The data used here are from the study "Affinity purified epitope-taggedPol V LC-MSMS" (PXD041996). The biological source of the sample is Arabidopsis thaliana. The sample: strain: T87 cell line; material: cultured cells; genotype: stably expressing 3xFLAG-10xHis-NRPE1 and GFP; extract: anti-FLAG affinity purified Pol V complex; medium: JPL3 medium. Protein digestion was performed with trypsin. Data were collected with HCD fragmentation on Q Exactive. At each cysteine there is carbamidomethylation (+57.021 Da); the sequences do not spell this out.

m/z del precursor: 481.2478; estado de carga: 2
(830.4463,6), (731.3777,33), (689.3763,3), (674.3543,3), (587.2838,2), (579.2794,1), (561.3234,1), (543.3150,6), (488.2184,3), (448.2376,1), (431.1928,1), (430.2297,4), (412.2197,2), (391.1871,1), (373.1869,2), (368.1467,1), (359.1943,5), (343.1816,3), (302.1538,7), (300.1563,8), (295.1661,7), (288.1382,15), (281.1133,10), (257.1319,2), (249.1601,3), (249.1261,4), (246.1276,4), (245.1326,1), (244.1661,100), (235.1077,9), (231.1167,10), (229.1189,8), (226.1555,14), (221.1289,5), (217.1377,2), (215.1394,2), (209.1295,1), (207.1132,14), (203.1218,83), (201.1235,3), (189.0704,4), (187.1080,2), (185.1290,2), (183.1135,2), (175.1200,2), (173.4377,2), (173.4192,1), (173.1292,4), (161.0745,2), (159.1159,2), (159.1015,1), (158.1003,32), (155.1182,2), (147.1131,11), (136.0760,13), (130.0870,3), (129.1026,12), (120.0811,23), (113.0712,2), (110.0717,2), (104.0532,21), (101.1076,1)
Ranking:
#1 MVGMLADPK, probability 99%
Formula: C41H72N10O12S2 | Precursor mass error: +3.9 ppm | Share of listed intensity explained: 66% | Bond coverage: 8 of 8 | Observed mass: 960.481 Da | Residues the ladder does not order: none
Annotation:
(830.4463,6) <y8>, (731.3777,33) <y7>, (689.3763,3) <?>, (674.3543,3) <y6>, (587.2838,2) <?>, (579.2794,1) <?>, (561.3234,1) <?>, (543.3150,6) <y5>, (488.2184,3) <?>, (448.2376,1) <?>, (431.1928,1) <?>, (430.2297,4) <y4>, (412.2197,2) <y4-H2O>, (391.1871,1) <?>, (373.1869,2) <?>, (368.1467,1) <?>, (359.1943,5) <y3>, (343.1816,3) <?>, (302.1538,7) <int. GML>, (300.1563,8) <int. LAD>, (295.1661,7) <?>, (288.1382,15) <b3>, (281.1133,10) <?>, (257.1319,2) <?>, (249.1601,3) <?>, (249.1261,4) <?>, (246.1276,4) <?>, (245.1326,1) <int. ML>, (244.1661,100) <y2>, (235.1077,9) <?>, (231.1167,10) <b2>, (229.1189,8) <?>, (226.1555,14) <y2-H2O>, (221.1289,5) <?>, (217.1377,2) <int. ML-CO>, (215.1394,2) <?>, (209.1295,1) <?>, (207.1132,14) <?>, (203.1218,83) <a2>, (201.1235,3) <?>, (189.0704,4) <int. GM>, (187.1080,2) <?>, (185.1290,2) <int. LA>, (183.1135,2) <?>, (175.1200,2) <?>, (173.4377,2) <?>, (173.4192,1) <?>, (173.1292,4) <?>, (161.0745,2) <int. GM-CO>, (159.1159,2) <?>, (159.1015,1) <?>, (158.1003,32) <?>, (155.1182,2) <?>, (147.1131,11) <y1>, (136.0760,13) <?>, (130.0870,3) <y1-NH3>, (129.1026,12) <y1-H2O>, (120.0811,23) <?>, (113.0712,2) <?>, (110.0717,2) <?>, (104.0532,21) <imm M>, (101.1076,1) <imm K>